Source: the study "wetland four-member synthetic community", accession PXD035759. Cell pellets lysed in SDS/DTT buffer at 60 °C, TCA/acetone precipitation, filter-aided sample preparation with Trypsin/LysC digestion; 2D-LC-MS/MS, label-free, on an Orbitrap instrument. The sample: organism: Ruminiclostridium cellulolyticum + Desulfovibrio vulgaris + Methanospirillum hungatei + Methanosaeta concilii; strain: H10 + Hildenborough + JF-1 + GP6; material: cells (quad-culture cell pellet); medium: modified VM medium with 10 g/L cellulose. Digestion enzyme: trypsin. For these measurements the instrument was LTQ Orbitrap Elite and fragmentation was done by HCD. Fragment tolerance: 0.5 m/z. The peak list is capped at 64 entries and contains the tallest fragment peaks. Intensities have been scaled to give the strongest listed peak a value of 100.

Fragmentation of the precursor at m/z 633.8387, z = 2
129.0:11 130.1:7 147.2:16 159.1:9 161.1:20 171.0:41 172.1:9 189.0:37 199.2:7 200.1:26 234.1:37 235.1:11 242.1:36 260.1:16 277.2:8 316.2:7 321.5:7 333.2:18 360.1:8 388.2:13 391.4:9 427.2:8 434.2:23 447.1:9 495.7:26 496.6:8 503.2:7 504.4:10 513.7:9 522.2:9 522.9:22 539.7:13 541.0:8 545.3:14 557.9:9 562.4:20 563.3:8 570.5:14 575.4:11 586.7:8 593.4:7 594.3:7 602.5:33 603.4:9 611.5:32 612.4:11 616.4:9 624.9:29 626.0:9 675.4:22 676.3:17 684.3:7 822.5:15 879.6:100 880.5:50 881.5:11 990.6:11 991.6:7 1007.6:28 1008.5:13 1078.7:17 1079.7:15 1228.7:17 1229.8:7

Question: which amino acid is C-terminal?
Lysine, written K.

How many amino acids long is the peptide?
Length: 12 residues.

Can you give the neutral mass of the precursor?
The expression (m/z − 1.00728) × 2 evaluates to 1265.663 Da.

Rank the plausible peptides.
TSAQGFIQTVSK
Confidence: 0.99
Could also be: none

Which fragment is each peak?
y1-H2O: 129.0
y1: 147.2
a2: 161.1
b2-H2O: 171.0
b2: 189.0
y2: 234.1
b3-H2O: 242.1
b3: 260.1
y3-NH3: 316.2
y3: 333.2
a4: 360.1
b4: 388.2
b5-H2O: 427.2
y4: 434.2
y9++: 504.4
y5-NH3: 545.3
y5: 562.4
y5 iso1: 563.3
b6-NH3: 575.4
precursor-H2O++: 624.9
y6: 675.4
y7: 822.5
y8: 879.6
y8 iso1: 880.5
y9-NH3: 990.6
y9-NH3 iso1: 991.6
y9: 1007.6
y9 iso1: 1008.5
y10: 1078.7

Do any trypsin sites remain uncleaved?
None present.

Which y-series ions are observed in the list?
y1, y2, y3, y4, y5, y6, y7, y8, y9 and y10.